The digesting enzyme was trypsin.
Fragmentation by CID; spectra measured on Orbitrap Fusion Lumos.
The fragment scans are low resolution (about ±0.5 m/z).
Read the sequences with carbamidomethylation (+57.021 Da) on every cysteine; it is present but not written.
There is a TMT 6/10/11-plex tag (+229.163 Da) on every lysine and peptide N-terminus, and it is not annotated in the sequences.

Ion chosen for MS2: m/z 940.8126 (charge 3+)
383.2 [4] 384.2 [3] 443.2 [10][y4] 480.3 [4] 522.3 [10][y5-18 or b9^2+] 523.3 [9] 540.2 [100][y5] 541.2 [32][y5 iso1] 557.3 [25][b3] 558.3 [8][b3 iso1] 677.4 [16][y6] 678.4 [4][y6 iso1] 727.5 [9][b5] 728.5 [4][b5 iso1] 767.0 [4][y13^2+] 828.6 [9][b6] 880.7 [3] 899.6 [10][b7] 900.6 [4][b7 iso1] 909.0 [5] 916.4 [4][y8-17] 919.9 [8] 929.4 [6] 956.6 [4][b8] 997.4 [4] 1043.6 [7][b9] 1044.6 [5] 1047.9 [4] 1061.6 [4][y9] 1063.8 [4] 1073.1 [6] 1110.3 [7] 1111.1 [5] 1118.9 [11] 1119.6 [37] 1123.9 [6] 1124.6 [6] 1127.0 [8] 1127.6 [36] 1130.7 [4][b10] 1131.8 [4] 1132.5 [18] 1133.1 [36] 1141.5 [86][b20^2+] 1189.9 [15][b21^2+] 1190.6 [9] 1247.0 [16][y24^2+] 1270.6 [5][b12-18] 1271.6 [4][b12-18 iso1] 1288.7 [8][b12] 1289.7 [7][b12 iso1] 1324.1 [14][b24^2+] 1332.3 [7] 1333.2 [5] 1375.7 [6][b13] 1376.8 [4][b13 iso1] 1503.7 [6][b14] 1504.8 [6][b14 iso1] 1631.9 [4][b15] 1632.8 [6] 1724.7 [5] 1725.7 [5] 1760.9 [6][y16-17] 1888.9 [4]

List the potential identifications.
{"VLDGLTAGSSSASQQQQQQHPPGNR": "secure"}

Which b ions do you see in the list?
b3, b5, b6, b7, b8, b9, b10, b12, b13, b14, b15, b20, b21 and b24.

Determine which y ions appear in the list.
y4, y5, y6, y9, y13 and y24.

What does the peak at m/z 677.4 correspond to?
The peak at m/z 677.4 is the ion y6, which here means the last 6 residues (HPPGNR), charge 1+.